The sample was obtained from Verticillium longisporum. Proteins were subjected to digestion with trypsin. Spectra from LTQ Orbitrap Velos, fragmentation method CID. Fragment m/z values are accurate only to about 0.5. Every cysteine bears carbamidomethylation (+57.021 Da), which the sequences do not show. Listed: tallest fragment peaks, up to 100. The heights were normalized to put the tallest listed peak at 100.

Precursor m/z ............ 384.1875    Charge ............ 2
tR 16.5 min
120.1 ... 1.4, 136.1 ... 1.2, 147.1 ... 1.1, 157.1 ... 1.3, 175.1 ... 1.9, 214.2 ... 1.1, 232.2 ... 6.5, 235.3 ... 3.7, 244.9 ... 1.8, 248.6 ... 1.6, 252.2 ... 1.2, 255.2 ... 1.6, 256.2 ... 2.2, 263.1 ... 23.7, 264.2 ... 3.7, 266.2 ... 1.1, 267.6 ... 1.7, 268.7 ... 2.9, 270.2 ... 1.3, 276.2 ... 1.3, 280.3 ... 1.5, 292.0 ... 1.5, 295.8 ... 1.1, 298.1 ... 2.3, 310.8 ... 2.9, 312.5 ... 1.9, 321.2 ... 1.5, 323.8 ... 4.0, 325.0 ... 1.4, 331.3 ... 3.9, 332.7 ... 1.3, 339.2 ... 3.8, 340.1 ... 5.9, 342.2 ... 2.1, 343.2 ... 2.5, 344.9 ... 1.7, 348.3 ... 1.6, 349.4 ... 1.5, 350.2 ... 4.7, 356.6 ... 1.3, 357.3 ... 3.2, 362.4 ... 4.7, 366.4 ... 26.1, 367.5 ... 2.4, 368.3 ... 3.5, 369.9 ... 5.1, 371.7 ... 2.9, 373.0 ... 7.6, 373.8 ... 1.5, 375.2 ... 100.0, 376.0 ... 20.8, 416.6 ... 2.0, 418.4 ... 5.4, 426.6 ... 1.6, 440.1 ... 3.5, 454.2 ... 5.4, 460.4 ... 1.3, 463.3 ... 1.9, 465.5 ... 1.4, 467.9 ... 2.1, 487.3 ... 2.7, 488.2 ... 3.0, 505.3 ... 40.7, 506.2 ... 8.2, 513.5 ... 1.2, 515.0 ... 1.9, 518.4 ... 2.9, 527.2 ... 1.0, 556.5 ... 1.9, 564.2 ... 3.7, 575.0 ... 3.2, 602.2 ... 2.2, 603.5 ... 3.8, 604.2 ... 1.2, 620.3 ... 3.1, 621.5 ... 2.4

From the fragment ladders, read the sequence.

For precursor m/z 384.1875 and charge 2+: neutral mass 766.360 Da.

Stepping through the y ions from the C-terminus, beginning from water plus a proton (19.018):
y2 232.2: +213.2 = a gap that fits G + R, or N + V (order open)
y3 331.3: +99.1 = V
y4 418.4: +87.1 = S
y5 505.3: +86.9 = S
y6 620.3: +115.0 = D
Subtracting the last y ion from MH+: 147.1 = F

The b ladder begins at 1.007 (a proton) and is read from the N-terminus:
b2 263.1: +262.1 = a gap that fits D + F, or D + M(+15.99), or M + M, or V + Y (order open)
b3 350.2: +87.1 = S

So far the sequence reads FDSSV[213.2], with masses in place of the unread parts.

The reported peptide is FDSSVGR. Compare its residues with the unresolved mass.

213.2 Da is GR, whose residues add up to 213.123.
Calculated mass 766.361 Da; observed 766.360 Da.

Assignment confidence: very high
Fragment matches:
232.2	y2+
331.3	y3+
418.4	y4+
505.3	y5+
620.3	y6+
263.1	b2+
350.2	b3+
487.3	y5-H2O+
518.4	b5-H2O+
375.2	parent-H2O++
506.2	y5+ isotope